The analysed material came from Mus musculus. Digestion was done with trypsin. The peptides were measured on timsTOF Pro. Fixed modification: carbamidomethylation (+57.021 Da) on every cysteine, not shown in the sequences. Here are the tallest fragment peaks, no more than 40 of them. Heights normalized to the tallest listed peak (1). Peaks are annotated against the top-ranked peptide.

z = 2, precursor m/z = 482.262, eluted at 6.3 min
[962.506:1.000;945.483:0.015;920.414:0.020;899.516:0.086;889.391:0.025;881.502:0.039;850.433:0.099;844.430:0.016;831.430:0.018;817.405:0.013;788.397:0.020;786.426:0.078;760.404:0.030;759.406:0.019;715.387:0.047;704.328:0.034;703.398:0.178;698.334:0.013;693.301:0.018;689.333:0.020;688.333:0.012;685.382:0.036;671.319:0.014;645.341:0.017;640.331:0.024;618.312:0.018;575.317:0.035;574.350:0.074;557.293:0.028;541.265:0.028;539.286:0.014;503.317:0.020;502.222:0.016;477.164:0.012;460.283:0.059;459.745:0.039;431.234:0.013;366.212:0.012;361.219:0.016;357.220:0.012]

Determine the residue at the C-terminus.
Lysine, symbol K.

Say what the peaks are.
503.32 is y4, 574.35 is y5 +A, 703.40 is y6 +E, 850.43 is y7 +M(+15.99), 817.41 is b7, 685.38 is y6-H2O

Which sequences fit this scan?
LM(+15.99)EAEKVK
Est. probability: 99%
Competing matches: n/a

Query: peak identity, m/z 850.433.
m/z 850.433 is identified as y7, representing the last 7 residues (MEAEKVK), charge 1+.

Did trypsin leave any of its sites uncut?
The sequence shows 1: after K6.